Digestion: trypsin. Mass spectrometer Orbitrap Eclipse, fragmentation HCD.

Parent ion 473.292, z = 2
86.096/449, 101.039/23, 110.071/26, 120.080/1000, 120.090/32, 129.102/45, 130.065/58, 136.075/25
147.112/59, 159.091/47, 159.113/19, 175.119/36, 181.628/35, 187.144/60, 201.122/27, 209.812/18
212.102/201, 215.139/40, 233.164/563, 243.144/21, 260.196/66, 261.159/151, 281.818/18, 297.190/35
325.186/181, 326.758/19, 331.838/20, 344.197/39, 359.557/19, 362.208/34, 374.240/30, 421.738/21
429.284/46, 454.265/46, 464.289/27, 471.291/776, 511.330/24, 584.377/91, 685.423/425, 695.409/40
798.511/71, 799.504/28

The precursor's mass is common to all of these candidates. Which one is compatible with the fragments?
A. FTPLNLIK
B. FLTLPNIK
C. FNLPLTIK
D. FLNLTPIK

Answer: B, FLTLPNIK. Ion matches (b and y): 3 for A, 9 for B, 3 for C and 5 for D.

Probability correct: 99%
Interpreted peaks:
m/z 147.112: y1
m/z 260.196: y2
m/z 374.240: y3
m/z 471.291: y4
m/z 584.377: y5
m/z 685.423: y6
m/z 798.511: y7
m/z 261.159: b2
m/z 362.208: b3
m/z 129.102: y1-H2O
m/z 454.265: y4-NH3
m/z 344.197: b3-H2O
m/z 233.164: a2
m/z 464.289: p-H2O++
m/z 187.144: internal LT-CO
m/z 212.102: internal PN
m/z 215.139: internal LT
m/z 325.186: internal LPN
m/z 86.096: imm L/I
m/z 120.080: imm F